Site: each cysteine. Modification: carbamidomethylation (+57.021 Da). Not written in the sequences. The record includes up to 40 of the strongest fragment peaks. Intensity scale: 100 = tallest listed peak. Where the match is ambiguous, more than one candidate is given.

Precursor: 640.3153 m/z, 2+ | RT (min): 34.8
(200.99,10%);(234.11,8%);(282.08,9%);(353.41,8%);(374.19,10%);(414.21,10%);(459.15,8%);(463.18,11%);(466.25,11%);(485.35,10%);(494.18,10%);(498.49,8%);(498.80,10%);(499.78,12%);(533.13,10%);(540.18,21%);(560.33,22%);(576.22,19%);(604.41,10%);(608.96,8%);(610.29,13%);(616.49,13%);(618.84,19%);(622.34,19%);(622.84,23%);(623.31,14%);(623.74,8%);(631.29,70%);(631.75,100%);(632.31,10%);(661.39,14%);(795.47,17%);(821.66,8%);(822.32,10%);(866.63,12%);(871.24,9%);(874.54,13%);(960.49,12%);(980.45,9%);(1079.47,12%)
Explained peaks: 234.11: y2+ +SK; 463.18: y4+ +TQ; 795.47: y7+ +NSM; 866.63: y8+ +A; 980.45: y9+ +N; 1079.47: y10+ +V; 200.99: b2+ +VT; 414.21: b4+ +VN; 485.35: b5+ +A; 282.08: b3-H2O+; 631.75: p-H2O++
First choice: VTVNANSMTQSK
Probability: 99%
Calculated mass: 1278.6238 Da; Precursor mass error: -6.1 ppm; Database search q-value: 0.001; Source protein: Apple domain-containing protein (AB1Y20_000360, A0AB34K958); Position in protein: 505-516

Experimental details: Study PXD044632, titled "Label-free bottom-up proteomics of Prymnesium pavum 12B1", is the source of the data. The sample analysed here came from Prymnesium parvum. Sample details: strain: 12B1; material: lyophilized cell pellet; extract: tryptic peptides (urea/SDS lysate). enzyme=trypsin. Which instrument and fragmentation? Orbitrap Fusion and CID. The fragment scans are low resolution (about ±0.5 m/z).